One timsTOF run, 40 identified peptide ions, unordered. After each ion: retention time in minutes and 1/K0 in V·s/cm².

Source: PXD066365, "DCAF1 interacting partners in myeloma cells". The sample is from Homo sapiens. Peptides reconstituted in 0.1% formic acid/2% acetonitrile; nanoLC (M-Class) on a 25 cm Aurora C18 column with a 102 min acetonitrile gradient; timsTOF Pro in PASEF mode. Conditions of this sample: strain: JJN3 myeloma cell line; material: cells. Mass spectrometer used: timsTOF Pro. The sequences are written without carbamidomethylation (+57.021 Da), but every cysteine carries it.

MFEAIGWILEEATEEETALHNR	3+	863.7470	115.6	1.042
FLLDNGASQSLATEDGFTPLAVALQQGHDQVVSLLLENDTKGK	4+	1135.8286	113.7	1.269
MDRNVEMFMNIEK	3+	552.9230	76.7	0.790
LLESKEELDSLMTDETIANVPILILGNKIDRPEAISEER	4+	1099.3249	108.4	1.021
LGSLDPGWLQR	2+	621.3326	81.6	0.902
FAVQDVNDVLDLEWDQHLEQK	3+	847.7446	102.1	1.021
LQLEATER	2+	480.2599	41.1	0.826
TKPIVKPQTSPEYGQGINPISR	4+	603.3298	56.2	0.882
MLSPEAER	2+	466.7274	43.3	0.805
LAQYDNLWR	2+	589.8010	70.8	0.888
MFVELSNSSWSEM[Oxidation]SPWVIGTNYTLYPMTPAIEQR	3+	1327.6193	112.4	1.163
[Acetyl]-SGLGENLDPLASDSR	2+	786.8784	91.8	1.041
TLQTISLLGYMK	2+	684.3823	95.0	0.972
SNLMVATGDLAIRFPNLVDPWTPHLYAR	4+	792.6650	108.8	0.988
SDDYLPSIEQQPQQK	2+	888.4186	66.2	1.058
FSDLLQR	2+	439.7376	51.3	0.798
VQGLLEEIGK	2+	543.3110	70.7	0.851
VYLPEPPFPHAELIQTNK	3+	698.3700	90.8	0.891
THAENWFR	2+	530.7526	40.7	0.846
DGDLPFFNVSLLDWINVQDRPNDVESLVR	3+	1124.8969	117.7	1.108
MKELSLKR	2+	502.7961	37.5	0.827
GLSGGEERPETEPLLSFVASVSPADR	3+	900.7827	100.2	0.985
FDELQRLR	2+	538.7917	88.9	0.841
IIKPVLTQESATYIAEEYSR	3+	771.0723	85.7	0.941
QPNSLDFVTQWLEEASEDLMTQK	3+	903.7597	118.9	1.052
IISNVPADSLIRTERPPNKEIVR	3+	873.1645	118.9	1.074
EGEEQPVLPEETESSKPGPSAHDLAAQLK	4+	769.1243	70.7	0.901
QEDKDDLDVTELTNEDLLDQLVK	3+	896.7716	104.5	0.987
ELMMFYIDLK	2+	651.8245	104.3	0.935
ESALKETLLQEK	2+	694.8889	52.5	0.973
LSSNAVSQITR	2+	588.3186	47.0	0.878
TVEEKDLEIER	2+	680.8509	45.2	0.956
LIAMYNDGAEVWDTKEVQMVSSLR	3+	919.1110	100.5	0.992
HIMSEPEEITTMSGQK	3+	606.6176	58.5	0.869
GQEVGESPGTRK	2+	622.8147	34.4	0.915
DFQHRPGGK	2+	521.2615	40.5	0.812
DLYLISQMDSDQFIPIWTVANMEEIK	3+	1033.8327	118.7	1.218
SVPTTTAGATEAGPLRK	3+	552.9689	43.5	0.859
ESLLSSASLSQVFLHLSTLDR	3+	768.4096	110.6	0.938
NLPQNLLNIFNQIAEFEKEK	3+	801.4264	114.3	1.018